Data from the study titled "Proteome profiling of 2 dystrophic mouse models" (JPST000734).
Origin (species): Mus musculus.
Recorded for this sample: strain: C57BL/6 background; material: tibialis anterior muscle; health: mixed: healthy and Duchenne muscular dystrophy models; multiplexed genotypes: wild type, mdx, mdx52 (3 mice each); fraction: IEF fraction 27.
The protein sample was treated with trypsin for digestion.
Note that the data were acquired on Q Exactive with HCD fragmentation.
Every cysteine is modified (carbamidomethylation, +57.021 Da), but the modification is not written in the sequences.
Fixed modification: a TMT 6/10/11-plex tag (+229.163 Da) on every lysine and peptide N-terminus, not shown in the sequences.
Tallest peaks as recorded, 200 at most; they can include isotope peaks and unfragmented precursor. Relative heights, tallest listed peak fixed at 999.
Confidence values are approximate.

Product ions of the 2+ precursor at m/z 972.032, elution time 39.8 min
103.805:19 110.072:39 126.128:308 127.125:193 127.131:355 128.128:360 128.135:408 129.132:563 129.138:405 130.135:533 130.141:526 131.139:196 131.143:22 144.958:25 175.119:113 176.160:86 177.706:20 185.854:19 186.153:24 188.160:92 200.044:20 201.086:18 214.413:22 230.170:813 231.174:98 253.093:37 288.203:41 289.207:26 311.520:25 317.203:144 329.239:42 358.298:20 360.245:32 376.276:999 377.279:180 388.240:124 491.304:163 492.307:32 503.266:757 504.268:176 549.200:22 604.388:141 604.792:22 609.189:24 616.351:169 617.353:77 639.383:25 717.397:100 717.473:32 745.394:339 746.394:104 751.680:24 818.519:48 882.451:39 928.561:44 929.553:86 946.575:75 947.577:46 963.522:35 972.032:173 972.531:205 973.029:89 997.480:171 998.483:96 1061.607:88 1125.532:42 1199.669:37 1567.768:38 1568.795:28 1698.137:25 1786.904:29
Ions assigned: imm. H at 110.07, tag reporter at 126.13, tag reporter at 127.13, tag reporter at 127.13, tag reporter at 128.13, tag reporter at 128.14, tag reporter at 129.13, tag reporter at 129.14, tag reporter at 130.14, tag reporter at 130.14, tag reporter at 131.14, tag reporter at 131.14, tag ion at 230.17, tag ion isotope at 231.17, internal HD at 253.09, b1+ at 317.20, a2+ at 360.25, y1+ at 376.28, y1+ isotope at 377.28, b2+ at 388.24, y2+ at 491.30, y2+ isotope at 492.31, b3+ at 503.27, b3+ isotope at 504.27, y3+ at 604.39, b9-H2O++ at 604.79, b4+ at 616.35, b4+ isotope at 617.35, a5+ at 717.40, y4+ at 717.47, b5+ at 745.39, b5+ isotope at 746.39, y5+ at 818.52, b6+ at 882.45, y6-H2O+ at 928.56, y6-NH3+ at 929.55, y6+ at 946.58, y6+ isotope at 947.58, precursor-NH3++ at 963.52, precursor++ at 972.03, precursor++ isotope at 972.53, precursor++ 2nd isotope at 973.03, b7+ at 997.48, b7+ isotope at 998.48, y7+ at 1061.61, b8+ at 1125.53
Peptide call: SADLEHDQTLLDK, 99%
Modifications: only the fixed ones
Calculated mass: 1942.0413 Da
Matched intensity: 92%
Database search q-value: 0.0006
Organism: Mus musculus
Precursor neutral mass: 1942.049 Da
Stretches of unproven order: none